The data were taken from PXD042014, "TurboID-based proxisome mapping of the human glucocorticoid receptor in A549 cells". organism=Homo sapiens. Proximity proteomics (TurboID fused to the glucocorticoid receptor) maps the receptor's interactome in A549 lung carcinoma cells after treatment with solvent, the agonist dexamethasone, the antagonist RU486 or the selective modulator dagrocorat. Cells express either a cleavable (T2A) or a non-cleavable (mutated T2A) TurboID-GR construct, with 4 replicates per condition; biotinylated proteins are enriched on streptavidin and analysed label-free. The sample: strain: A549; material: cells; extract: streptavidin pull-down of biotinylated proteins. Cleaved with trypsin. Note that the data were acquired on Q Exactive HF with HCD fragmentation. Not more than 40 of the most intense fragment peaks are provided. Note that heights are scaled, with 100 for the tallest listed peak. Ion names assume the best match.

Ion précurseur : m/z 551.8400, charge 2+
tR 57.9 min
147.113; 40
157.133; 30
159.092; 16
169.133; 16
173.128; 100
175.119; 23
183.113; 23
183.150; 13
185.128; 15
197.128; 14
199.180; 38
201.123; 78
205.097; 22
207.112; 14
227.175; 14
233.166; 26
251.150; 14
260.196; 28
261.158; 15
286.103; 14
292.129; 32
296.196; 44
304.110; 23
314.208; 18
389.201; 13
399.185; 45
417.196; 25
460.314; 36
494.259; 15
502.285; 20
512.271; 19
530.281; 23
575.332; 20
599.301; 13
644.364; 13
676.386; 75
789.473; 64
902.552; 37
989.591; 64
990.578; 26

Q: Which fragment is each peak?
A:
y1 147.113
a2 173.128
b2-H2O 183.113
internal LL-CO 199.180
b2 201.123
internal LL 227.175
y2 260.196
b3-H2O 296.196
b3 314.208
internal LTDS 417.196
y4 460.314
y5 575.332
y6 676.386
y7 789.473
y8 902.552
y9 989.591

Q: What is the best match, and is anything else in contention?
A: ISLLTDSLLK [very strong]

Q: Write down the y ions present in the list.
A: y1, y2, y4, y5, y6, y7, y8 and y9.

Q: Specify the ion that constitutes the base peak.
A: At m/z 173.128: a2, corresponding to the first 2 residues (IS), charge 1+, minus CO.